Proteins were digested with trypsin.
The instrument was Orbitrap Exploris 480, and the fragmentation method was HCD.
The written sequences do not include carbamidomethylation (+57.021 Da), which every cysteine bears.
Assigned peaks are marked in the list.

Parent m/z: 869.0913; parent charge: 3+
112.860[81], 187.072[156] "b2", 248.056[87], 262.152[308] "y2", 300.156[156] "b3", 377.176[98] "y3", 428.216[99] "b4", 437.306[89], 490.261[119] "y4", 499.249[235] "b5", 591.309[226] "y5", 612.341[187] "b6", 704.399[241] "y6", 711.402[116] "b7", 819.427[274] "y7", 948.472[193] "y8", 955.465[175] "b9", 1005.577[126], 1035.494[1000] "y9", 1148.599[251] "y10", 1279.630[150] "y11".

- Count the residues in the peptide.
  23 residues long.

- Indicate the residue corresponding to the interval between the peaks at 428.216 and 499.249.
  The peaks are 71.033 apart, matching alanine (A) with residue mass 71.037.

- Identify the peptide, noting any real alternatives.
  DAIQAIVDELEEMISEDITLDSR
Chance of being right: 0.99

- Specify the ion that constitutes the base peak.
  m/z 1035.494 = y9; the last 9 residues (SEDITLDSR), charge 1+.

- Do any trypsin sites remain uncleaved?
  No missed sites.

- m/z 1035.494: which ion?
  m/z 1035.494 is y9: the last 9 residues (SEDITLDSR), charge 1+.

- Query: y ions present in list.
  y2, y3, y4, y5, y6, y7, y8, y9, y10 and y11.